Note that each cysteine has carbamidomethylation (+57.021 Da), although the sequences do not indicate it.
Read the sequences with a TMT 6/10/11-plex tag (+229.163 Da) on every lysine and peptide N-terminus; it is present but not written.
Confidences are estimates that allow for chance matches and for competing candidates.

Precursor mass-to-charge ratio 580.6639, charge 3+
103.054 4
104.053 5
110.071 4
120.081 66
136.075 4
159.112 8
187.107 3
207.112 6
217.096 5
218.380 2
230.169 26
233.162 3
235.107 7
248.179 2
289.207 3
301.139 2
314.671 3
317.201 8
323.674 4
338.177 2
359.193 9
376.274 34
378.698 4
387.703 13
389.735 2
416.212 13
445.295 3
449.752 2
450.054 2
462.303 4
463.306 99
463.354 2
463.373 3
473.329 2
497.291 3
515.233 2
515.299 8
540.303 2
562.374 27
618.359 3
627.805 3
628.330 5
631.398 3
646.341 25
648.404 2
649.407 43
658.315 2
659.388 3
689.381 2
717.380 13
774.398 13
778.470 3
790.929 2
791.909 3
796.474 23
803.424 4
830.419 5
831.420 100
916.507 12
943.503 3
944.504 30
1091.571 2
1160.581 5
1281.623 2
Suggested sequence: SPTMAGGLFSVSK
Confidence: 99%
Close rivals: -
Mods: only the fixed ones
Calculated mass: 1738.9693 Da
Intensity explained: 83%
Species: Gallus gallus
Observed mass: 1738.970 Da
Stretches of unproven order: P2-T3
Interpreted peaks:
  831.420 b7
  463.306 y2
  120.081 imm(F)
  649.407 y4
  376.274 y1
  944.504 b8
  562.374 y3
  230.169 intact tag
  646.341 b4
  796.474 y5
  774.398 b6
  717.380 b5
  916.507 a8
  515.299 b3
  159.112 SV-CO internal
  317.201 b1
  235.107 FS internal
  207.112 FS-CO internal
  628.330 b4-H2O
  104.053 imm(M)
  217.096 FS-H2O internal
  803.424 a7
  497.291 b3-H2O
  631.398 y4-H2O
  289.207 a1
  445.295 y2-H2O
  187.107 SV internal
  778.470 y5-H2O
  689.381 a5
  1091.571 b9
  389.735 y5-H2O++

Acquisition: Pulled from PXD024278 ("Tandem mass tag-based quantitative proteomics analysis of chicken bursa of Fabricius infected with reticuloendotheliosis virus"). Organism: Gallus gallus. Recorded for this sample: strain: specific-pathogen-free chicken; material: bursa of Fabricius; fraction: 5. Proteins were subjected to digestion with trypsin. Acquisition details: instrument Q Exactive Plus, fragmentation HCD.